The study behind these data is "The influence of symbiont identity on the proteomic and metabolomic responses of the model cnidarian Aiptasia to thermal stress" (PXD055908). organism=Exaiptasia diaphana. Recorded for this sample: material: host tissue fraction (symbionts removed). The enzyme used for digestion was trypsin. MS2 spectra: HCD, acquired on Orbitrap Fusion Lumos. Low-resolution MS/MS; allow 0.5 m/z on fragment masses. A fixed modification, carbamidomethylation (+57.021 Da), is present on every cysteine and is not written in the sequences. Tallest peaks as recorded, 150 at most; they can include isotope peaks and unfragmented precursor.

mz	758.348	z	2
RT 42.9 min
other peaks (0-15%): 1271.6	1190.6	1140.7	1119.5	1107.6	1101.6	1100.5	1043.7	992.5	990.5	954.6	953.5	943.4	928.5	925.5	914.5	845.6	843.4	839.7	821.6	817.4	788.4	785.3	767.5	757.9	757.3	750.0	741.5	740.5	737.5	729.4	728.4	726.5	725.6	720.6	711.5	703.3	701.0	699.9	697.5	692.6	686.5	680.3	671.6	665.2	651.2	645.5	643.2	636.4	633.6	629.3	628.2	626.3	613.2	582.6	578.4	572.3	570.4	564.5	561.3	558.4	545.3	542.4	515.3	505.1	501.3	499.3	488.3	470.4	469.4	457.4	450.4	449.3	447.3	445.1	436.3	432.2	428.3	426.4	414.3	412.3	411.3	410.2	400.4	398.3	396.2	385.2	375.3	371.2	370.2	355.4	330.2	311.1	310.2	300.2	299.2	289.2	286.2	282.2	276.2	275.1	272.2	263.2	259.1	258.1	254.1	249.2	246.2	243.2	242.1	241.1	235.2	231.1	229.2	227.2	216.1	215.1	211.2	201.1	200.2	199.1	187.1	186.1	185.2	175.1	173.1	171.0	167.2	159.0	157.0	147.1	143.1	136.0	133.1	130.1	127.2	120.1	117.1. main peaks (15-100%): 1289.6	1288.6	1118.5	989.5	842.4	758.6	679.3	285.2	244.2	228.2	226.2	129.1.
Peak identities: 120.1 = imm F, 136.0 = imm Y, 175.1 = y1, 211.2 = b2-NH3, 228.2 = b2, 285.2 = b3, 398.3 = b4, 432.2 = y3-NH3, 449.3 = y3, 499.3 = a5, 578.4 = y4, 679.3 = y5, 680.3 = y5 iso1, 842.4 = y6, 843.4 = y6 iso1, 989.5 = y7, 990.5 = y7 iso1, 1100.5 = y8-H2O, 1118.5 = y8, 1119.5 = y8 iso1, 1288.6 = y10, 1289.6 = y10 iso1
Best match: VQGLEFYTENCR, 99%
Explained intensity: 26%; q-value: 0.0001; Organism: Exaiptasia diaphana; Neutral mass: 1514.681 Da